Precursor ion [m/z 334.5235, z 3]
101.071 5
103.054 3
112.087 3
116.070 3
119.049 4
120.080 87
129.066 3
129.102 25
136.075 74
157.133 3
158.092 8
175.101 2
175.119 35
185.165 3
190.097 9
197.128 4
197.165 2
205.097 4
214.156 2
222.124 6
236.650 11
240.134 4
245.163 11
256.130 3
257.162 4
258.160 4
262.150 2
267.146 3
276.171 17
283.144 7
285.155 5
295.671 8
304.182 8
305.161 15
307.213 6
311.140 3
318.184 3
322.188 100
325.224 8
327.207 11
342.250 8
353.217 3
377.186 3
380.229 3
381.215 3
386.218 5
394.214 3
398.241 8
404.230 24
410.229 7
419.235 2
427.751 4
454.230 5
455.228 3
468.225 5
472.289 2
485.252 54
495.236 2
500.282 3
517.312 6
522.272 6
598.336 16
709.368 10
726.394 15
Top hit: FKQLYFR
How sure: firm
Not ruled out: none found
Modified residues: none
Theoretical neutral mass: 1000.5494 Da
Cleavages seen: 6 of 6
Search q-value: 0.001
Precursor neutral mass: 1000.549 Da
Cleavage: one end was not made by the enzyme
Order not fixed by the main ion series: none
Peak assignments: 175.119 is y1, 322.188 is y2, 485.252 is y3, 598.336 is y4, 726.394 is y5, 427.751 is y6^2+, 276.171 is b2, 404.230 is b3, 517.312 is b4, 158.092 is y1-NH3, 305.161 is y2-NH3, 468.225 is y3-NH3, 709.368 is y5-NH3, 419.235 is y6-NH3^2+, 258.160 is b2-H2O, 386.218 is b3-H2O, 500.282 is b4-NH3, 257.162 is int. KQ, 283.144 is int. YF-CO, 311.140 is int. YF, 101.071 is immonium Q, 112.087 is immonium R-NH3, 120.080 is immonium F, 136.075 is immonium Y

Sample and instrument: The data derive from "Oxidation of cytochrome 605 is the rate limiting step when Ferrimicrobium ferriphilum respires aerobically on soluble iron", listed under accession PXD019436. Species of origin: Ferrimicrobium acidiphilum DSM 19497. Sample conditions: strain: DSM 19497; material: cells. Protease used: trypsin. Instrument used: Orbitrap Fusion. Fragmentation used: HCD.